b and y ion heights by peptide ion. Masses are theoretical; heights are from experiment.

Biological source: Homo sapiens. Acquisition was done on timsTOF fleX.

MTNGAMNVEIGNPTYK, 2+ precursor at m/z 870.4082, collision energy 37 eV
m/z: 606.237 abundance: 100 assignment: b6;
m/z: 921.468 abundance: 85 assignment: y8;
m/z: 948.391 abundance: 18 assignment: b9;
m/z: 1020.536 abundance: 93 assignment: y9;
m/z: 1061.475 abundance: 52 assignment: b10;
m/z: 1134.579 abundance: 20 assignment: y10;
m/z: 1232.540 abundance: 67 assignment: b12;
m/z: 1265.620 abundance: 82 assignment: y11

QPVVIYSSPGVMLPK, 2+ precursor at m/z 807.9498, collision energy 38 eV
m/z: 537.340 abundance: 96 assignment: b5;
m/z: 874.467 abundance: 100 assignment: b8;
m/z: 915.497 abundance: 76 assignment: y9;
m/z: 1028.541 abundance: 95 assignment: b10;
m/z: 1078.560 abundance: 71 assignment: y10;
m/z: 1191.644 abundance: 64 assignment: y11

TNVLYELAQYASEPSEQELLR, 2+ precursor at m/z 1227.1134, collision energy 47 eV
m/z: 833.440 abundance: 10 assignment: b7;
m/z: 904.477 abundance: 10 assignment: b8;
m/z: 971.516 abundance: 100 assignment: y8;
m/z: 1032.536 abundance: 37 assignment: b9;
m/z: 1100.558 abundance: 23 assignment: y9;
m/z: 1187.590 abundance: 8 assignment: y10;
m/z: 1195.599 abundance: 11 assignment: b10

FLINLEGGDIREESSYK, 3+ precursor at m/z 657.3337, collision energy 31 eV
m/z: 742.325 abundance: 89 assignment: y6;
m/z: 855.421 abundance: 68 assignment: y15^2;
m/z: 911.963 abundance: 73 assignment: y16^2;
m/z: 912.444 abundance: 100 assignment: b16^2;
m/z: 959.483 abundance: 58 assignment: b9;
m/z: 1011.511 abundance: 31 assignment: y8

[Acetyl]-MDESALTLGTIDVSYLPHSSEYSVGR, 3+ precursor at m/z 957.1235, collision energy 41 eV
m/z: 741.355 abundance: 9 assignment: y13^2;
m/z: 848.402 abundance: 37 assignment: y15^2;
m/z: 884.411 abundance: 12 assignment: y8;
m/z: 904.944 abundance: 51 assignment: y16^2;
m/z: 955.468 abundance: 52 assignment: y17^2;
m/z: 960.434 abundance: 9 assignment: b9;
m/z: 983.979 abundance: 100 assignment: y18^2;
m/z: 1021.470 abundance: 40 assignment: y9;
m/z: 1040.521 abundance: 46 assignment: y19^2;
m/z: 1061.482 abundance: 28 assignment: b10;
m/z: 1091.045 abundance: 58 assignment: y20^2;
m/z: 1118.522 abundance: 29 assignment: y10;
m/z: 1147.587 abundance: 27 assignment: y21^2;
m/z: 1226.621 abundance: 30 assignment: y23^2

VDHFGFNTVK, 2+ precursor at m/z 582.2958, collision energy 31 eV
m/z: 812.430 abundance: 60 assignment: y7;
m/z: 817.363 abundance: 69 assignment: b7;
m/z: 918.410 abundance: 60 assignment: b8;
m/z: 949.489 abundance: 83 assignment: y8;
m/z: 1017.479 abundance: 50 assignment: b9;
m/z: 1064.516 abundance: 100 assignment: y9

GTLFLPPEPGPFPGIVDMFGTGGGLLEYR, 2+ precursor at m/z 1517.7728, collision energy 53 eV
m/z: 855.461 abundance: 79 assignment: b8;
m/z: 1009.535 abundance: 100 assignment: b10;
m/z: 1022.527 abundance: 26 assignment: y10;
m/z: 1169.595 abundance: 57 assignment: y11;
m/z: 1253.656 abundance: 29 assignment: b12;
m/z: 1520.815 abundance: 55 assignment: b15

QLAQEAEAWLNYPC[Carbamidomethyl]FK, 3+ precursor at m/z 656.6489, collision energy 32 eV
m/z: 828.371 abundance: 57 assignment: y6;
m/z: 841.405 abundance: 79 assignment: b8;
m/z: 941.455 abundance: 16 assignment: y7;
m/z: 1027.484 abundance: 62 assignment: b9;
m/z: 1127.534 abundance: 100 assignment: y8

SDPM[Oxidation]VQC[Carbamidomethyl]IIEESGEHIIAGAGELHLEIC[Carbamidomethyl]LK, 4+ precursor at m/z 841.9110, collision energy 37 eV
m/z: 775.438 abundance: 100 assignment: y6;
m/z: 912.497 abundance: 49 assignment: y7;
m/z: 947.396 abundance: 34 assignment: b8;
m/z: 980.520 abundance: 71 assignment: y18^2;
m/z: 1024.036 abundance: 83 assignment: y19^2;
m/z: 1025.581 abundance: 59 assignment: y8;
m/z: 1060.480 abundance: 84 assignment: b9;
m/z: 1153.078 abundance: 28 assignment: y21^2;
m/z: 1154.624 abundance: 34 assignment: y9;
m/z: 1189.523 abundance: 12 assignment: b10

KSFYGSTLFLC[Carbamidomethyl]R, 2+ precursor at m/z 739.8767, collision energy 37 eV
m/z: 809.434 abundance: 12 assignment: y6;
m/z: 884.451 abundance: 28 assignment: b8;
m/z: 896.466 abundance: 45 assignment: y7;
m/z: 953.487 abundance: 100 assignment: y8;
m/z: 1116.551 abundance: 29 assignment: y9;
m/z: 1263.619 abundance: 35 assignment: y10

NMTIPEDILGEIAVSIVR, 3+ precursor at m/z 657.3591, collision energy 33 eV
m/z: 801.345 abundance: 38 assignment: b7;
m/z: 914.429 abundance: 64 assignment: b8;
m/z: 943.557 abundance: 100 assignment: y9;
m/z: 1027.513 abundance: 41 assignment: b9;
m/z: 1056.641 abundance: 54 assignment: y10;
m/z: 1084.534 abundance: 19 assignment: b10